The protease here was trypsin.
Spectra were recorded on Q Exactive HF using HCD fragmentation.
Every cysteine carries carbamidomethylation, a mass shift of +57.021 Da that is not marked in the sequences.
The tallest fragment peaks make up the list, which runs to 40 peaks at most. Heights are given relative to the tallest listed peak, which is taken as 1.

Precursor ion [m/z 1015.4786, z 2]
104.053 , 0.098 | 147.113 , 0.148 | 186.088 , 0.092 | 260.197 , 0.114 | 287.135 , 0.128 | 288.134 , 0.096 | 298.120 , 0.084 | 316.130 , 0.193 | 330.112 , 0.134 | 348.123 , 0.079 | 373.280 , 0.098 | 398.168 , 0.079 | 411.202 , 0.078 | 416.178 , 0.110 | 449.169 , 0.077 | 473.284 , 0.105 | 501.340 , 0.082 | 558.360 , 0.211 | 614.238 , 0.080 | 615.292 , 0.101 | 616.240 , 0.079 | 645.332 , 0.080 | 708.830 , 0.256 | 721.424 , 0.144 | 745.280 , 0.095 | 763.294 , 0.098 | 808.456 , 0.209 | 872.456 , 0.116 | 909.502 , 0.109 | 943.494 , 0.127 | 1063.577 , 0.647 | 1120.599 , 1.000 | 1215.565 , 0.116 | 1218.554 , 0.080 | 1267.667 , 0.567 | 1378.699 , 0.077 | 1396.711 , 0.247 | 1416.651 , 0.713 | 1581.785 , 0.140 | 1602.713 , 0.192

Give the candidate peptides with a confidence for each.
{"MSETGQEFGPGTSYGGALIK": 0.99}

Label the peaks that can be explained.
147.113	y1 +K
260.197	y2 +I
373.280	y3 +L
501.340	y5 +GA
558.360	y6 +G
721.424	y7 +Y
808.456	y8 +S
909.502	y9 +T
1063.577	y11 +PG
1120.599	y12 +G
1267.667	y13 +F
1396.711	y14 +E
1581.785	y16 +GQ
348.123	b3 +MSE
449.169	b4 +T
763.294	b7 +GQE
1378.699	y14-18
330.112	b3-18
616.240	b6-18
745.280	b7-18
186.088	int(GQ)
287.135	int(TGQ)
416.178	int(ETGQ)
104.053	Imm-M

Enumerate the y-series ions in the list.
y1, y2, y3, y5, y6, y7, y8, y9, y11, y12, y13, y14 and y16.

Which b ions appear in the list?
b3, b4 and b7.

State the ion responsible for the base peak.
mz=1120.599; ion=y12; description=the last 12 residues (GPGTSYGGALIK), charge 1+

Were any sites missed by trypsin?
No, none.